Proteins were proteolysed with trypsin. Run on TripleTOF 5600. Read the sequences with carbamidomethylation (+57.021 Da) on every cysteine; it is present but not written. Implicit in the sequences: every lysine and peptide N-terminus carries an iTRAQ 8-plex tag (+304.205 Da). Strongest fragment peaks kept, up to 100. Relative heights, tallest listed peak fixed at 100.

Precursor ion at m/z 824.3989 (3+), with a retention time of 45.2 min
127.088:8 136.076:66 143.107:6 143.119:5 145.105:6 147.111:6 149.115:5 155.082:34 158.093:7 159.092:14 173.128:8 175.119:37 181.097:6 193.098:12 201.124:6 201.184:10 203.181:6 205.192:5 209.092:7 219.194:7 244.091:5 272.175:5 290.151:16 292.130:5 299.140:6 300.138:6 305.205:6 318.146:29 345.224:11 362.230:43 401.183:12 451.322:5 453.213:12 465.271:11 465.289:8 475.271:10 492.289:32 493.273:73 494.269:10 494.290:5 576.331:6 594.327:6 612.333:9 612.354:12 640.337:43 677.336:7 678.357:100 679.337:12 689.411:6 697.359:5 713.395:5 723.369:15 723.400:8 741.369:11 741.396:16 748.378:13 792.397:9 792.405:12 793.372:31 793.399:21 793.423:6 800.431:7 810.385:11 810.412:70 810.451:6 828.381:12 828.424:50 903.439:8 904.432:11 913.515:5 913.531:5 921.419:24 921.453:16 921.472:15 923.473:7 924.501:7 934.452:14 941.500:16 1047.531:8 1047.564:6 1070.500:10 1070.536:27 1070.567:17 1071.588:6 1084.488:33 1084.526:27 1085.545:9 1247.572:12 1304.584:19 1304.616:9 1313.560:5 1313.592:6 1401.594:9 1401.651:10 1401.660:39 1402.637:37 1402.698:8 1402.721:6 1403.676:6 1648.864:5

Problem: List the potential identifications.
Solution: GMFTSIEPGYYQDGEFGIR - near certain

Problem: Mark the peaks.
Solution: {"PG-CO internal": 127.088, "immonium Y": 136.076, "PG internal": 155.082, "y1-NH3": 158.093, "SI-CO internal": 173.128, "y1": 175.119, "SI internal": 201.124, "QD internal": 244.091, "YQ internal": 292.130, "PGY internal": 318.146, "y3": 345.224, "b1": 362.230, "a2": 465.289, "b2-H2O": 475.271, "y4": 492.289, "b2": 493.273, "a3": 612.354, "b3": 640.337, "y6": 678.357, "a4": 713.395, "b4-H2O": 723.369, "b4": 741.396, "y7": 793.372, "b5-H2O": 810.412, "b5": 828.424, "y8-H2O": 903.439, "y8-NH3": 904.432, "y8": 921.453, "b6": 941.500, "b7": 1070.536, "y9": 1084.488, "y10": 1247.572, "y11": 1304.584, "y12": 1401.651}

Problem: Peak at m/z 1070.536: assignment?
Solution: The ion observed at m/z 1070.536 is b7. It represents the first 7 residues (GMFTSIE), charge 1+.

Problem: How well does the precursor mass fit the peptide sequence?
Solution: The m/z calculates to 824.4000, so the error is -1.3 ppm.